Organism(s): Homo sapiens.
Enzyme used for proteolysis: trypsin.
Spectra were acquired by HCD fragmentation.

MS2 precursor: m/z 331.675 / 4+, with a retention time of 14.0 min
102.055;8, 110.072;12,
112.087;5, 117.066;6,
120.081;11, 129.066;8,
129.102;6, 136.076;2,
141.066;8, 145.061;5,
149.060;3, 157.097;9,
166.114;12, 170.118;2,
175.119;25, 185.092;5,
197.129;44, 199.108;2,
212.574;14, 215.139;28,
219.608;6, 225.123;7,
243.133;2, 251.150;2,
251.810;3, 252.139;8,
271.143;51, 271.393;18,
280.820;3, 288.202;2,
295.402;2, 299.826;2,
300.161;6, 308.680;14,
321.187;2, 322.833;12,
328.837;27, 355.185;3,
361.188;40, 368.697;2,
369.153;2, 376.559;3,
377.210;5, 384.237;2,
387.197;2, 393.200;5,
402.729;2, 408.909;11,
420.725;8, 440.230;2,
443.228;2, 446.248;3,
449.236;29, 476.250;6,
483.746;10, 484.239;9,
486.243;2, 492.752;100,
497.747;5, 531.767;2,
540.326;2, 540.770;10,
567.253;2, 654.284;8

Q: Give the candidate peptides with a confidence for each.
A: {"ELPSGSHIGDRR": "high"}

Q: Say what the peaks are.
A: y9 2+ at 492.752 | y10 4+ at 271.143 | y10 3+ at 361.188 | y8 2+ at 449.236 | a2 at 215.139 | y9 3+ at 328.837 | y1 at 175.119 | y10 4+ isotope at 271.393 | y5 2+ at 308.680 | immonium H at 110.072 | y2 2+ at 166.114 | y9-H2O 2+ at 483.746 | internal PS-CO at 157.097 | b5 at 484.239 | y4 2+ at 252.139 | a1 at 102.055 | y7 2+ at 420.725 | b2-H2O at 225.123 | internal SG-CO at 117.066 | internal PS at 185.092 | y6 2+ at 377.210 | internal SG at 145.061 | immonium R-NH3 at 112.087 | y6 3+ at 251.810 | y7 3+ at 280.820 | y3 at 446.248 | y4-NH3 at 486.243 | y8 3+ at 299.826 | internal SGSH at 369.153 | y8-H2O 2+ at 440.230 | y6-NH3 2+ at 368.697 | internal HI at 251.150 | b2 at 243.133